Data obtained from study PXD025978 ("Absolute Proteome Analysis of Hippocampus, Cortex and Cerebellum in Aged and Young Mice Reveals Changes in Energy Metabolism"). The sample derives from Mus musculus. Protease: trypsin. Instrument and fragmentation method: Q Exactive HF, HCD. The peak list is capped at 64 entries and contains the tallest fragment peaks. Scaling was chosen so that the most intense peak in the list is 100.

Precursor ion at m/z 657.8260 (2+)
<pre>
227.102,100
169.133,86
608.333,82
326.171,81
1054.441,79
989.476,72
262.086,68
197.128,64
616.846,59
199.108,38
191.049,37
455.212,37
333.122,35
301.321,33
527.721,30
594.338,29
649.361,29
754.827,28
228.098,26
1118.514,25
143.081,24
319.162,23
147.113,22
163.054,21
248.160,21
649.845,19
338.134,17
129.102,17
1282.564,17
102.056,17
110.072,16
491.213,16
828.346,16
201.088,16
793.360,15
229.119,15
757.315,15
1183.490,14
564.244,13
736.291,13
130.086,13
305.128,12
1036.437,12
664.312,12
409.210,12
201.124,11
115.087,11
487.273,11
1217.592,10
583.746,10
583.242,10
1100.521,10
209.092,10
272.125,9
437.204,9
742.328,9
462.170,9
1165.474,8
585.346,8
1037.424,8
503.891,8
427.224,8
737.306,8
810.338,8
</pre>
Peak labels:
y1 +K	147.113
y2 +T	248.160
y6	664.312
y7 +E	793.360
y9 +PV	989.476
y10 +E	1118.514
y11 +V	1217.592
b2 +PV	197.128
b3 +E	326.171
y1-H2O	129.102
y1-NH3	130.086
y10-H2O	1100.521
a2	169.133
int. EPVE	455.212
imm E	102.056
Peptide call: PVEPVEETADTK
Confidence: high, 99%
Modified residues: none | Elemental formula: C56H91N13O23 | Precursor error: +1.8 ppm | Bonds covered: 7 of 11 | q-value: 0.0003 | Protein match: Mitochondrial intermembrane space import and assembly protein 40 (Chchd4, Q8VEA4) | Residues: 117-128 | Measured neutral mass: 1313.637 Da | Order not shown by the fragments: P4-V5, E7-D10